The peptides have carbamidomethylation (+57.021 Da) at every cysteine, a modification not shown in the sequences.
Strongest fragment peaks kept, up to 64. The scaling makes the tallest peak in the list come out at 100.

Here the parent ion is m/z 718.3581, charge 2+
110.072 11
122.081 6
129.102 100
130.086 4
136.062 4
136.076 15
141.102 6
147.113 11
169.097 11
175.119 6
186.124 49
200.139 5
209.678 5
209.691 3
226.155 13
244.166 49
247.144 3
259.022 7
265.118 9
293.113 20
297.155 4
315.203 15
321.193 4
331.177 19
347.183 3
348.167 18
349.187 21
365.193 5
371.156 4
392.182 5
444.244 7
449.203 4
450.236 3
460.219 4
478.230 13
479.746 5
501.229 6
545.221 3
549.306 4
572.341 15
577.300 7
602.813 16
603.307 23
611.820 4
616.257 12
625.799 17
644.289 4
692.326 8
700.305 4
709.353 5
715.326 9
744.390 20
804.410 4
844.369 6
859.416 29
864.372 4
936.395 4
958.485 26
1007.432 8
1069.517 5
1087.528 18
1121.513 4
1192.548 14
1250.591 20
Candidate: GKYEVDGDKEAPK
How sure: 99%
Modified residues: none; Chemical formula: C62H98N16O23; Error: +1.8 ppm; Bond coverage: 10 of 12; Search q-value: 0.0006; Measured neutral mass: 1434.702 Da; Residues whose order the peaks leave open: G1-K2, G7-D8
Assignments: 147.113: y1; 244.166: y2; 315.203: y3; 444.244: y4; 572.341: y5; 744.390: y7; 859.416: y8; 958.485: y9; 479.746: y9²⁺; 1087.528: y10; 1250.591: y11; 625.799: y11²⁺; 186.124: b2; 349.187: b3; 478.230: b4; 577.300: b5; 692.326: b6; 864.372: b8; 1121.513: b10; 1192.548: b11; 129.102: y1-H2O; 130.086: y1-NH3; 226.155: y2-H2O; 1069.517: y10-H2O; 169.097: b2-NH3; 331.177: b3-H2O; 460.219: b4-H2O; 321.193: a3; 450.236: a4; 549.306: a5; 709.353: parent-H2O²⁺; 265.118: internal YE-CO; 293.113: internal YE; 392.182: internal YEV; 136.076: imm(Y)

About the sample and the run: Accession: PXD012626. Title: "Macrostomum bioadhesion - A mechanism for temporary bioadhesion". The sample was taken from Macrostomum lignano. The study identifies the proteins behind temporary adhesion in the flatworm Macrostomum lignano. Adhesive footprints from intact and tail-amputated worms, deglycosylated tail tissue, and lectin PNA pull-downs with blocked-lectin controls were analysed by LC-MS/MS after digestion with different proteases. Experimental condition: strain: DV1. The peptides come from proteins digested with trypsin. Instrument = Q Exactive; fragmentation = HCD.